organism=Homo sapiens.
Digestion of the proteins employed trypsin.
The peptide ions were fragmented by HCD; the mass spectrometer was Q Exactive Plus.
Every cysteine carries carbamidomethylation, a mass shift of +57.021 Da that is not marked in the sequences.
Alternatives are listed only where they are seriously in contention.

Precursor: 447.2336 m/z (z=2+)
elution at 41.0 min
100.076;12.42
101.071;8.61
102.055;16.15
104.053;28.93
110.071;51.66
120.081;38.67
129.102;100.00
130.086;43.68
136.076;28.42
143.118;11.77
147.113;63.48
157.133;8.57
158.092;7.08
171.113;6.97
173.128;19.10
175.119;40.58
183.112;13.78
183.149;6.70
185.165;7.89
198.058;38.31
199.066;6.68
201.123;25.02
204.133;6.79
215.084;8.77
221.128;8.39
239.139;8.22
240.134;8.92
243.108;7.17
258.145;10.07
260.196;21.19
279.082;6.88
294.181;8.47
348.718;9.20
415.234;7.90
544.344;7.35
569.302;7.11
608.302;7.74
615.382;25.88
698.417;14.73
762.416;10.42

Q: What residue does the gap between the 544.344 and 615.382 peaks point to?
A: Taking the difference yields 71.038, in agreement with alanine (A), residue mass 71.037.

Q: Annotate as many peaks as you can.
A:
y1 +K: 147.11
y2 +L: 260.20
y5 +NGI: 544.34
y6 +A: 615.38
y7 +M(+15.99): 762.42
b2 +MM(+15.99): 279.08
y1-H2O: 129.10
y1-NH3: 130.09
y7-CH4SO: 698.42
b2-CH4SO: 215.08
precursor-CH4SO++: 415.23
internal ANG: 243.11
M immonium: 104.05

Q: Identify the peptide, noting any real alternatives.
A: MM(+15.99)ANGILK
How sure: probable, 85%
Next best: M(+15.99)MANGILK, unlikely, 15%

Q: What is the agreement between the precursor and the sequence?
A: Calculation gives m/z 447.2328, hence an error of +1.8 ppm.

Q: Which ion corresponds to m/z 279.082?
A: The peak at m/z 279.082 comes from b2, that is, the first 2 residues (MM), charge 1+.

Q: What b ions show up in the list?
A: b2.